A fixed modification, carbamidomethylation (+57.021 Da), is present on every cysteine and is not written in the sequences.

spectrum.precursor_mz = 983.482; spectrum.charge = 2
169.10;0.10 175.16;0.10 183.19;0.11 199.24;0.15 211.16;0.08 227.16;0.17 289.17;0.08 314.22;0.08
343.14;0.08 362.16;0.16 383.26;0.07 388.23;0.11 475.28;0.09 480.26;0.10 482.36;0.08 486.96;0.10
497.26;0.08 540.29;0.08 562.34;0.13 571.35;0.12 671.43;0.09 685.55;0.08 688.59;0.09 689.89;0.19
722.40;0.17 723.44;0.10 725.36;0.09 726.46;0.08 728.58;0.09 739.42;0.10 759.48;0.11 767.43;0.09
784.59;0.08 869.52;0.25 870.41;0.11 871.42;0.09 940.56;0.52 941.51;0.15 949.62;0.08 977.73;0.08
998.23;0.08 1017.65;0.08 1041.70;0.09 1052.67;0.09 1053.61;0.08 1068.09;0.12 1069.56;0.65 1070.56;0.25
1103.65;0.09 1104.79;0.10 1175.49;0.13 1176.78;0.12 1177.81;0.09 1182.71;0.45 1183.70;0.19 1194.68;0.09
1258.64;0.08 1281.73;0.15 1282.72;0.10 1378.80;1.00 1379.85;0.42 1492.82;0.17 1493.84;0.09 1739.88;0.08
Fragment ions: 175.16 -> y1, 562.34 -> y5, 722.40 -> y6, 869.52 -> y7, 940.56 -> y8, 1069.56 -> y9, 1182.71 -> y10, 1281.73 -> y11, 1378.80 -> y12, 689.89 -> y12++, 1492.82 -> y13, 1739.88 -> y15, 227.16 -> b2, 314.22 -> b3, 685.55 -> b6, 784.59 -> b7, 571.35 -> b5-NH3, 767.43 -> b7-NH3, 199.24 -> a2, 723.44 -> y6 iso1, 870.41 -> y7 iso1, 941.51 -> y8 iso1, 1070.56 -> y9 iso1, 1183.70 -> y10 iso1, 1282.72 -> y11 iso1, 1379.85 -> y12 iso1, 1493.84 -> y13 iso1
Proposed peptide: ILSCNPVLEAFCNATTR
Match probability: 0.99
Calculated mass: 1964.9448 Da; Cleavages seen: 12 of 16; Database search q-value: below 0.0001; Organism: Toxoplasma gondii; Neutral mass: 1964.949 Da; Stretches of unproven order: N13-T16

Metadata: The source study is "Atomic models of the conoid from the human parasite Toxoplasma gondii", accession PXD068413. Sample from Toxoplasma gondii. Digestion enzyme: trypsin. Acquired on Orbitrap Eclipse. The fragment scans are low resolution (about ±0.5 m/z).